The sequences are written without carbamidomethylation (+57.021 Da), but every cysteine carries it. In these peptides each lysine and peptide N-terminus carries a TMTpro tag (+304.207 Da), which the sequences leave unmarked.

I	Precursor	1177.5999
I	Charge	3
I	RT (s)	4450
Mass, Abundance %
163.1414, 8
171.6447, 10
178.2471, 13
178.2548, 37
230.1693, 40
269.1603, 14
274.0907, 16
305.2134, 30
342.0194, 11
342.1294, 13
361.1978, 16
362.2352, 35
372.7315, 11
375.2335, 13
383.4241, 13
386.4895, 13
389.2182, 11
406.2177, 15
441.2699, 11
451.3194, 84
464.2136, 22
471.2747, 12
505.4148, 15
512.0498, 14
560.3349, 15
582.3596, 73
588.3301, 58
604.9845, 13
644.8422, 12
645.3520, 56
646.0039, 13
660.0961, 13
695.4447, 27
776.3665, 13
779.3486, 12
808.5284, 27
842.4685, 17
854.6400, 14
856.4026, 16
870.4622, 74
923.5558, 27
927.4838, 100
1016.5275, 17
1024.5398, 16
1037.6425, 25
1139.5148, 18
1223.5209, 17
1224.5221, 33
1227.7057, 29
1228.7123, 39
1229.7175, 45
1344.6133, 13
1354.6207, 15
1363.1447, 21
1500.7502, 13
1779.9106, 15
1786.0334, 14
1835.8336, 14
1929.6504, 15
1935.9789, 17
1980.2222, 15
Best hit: GPEGPQGPPGHQGPPGPDECEILDIIMK [90%]
Modifications: only the fixed ones | Elemental formula: C142[13C]14H246N36[15N]4O48S2 | Explained intensity: 49% | Cleavages seen: 13 of 27 | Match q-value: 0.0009
Assigned peaks:
927.4838 b7
451.3194 y1
870.4622 b6
582.3596 y2
588.3301 b3
645.3520 b4
362.2352 b1
305.2134 cleaved tag
808.5284 y4
695.4447 y3
923.5558 y5
464.2136 internal PPGPD
842.4685 a6
1024.5398 b8
560.3349 a3
1779.9106 y12
342.1294 internal PDE
1500.7502 b13

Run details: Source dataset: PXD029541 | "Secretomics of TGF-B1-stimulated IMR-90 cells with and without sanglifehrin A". The analysed material came from Homo sapiens. The sample: strain: IMR-90; material: lung fibroblast culture supernatant (secretome); method: TMT multiplexed, Orbitrap Fusion Lumos; extract: tryptic peptides. Proteolysis: trypsin.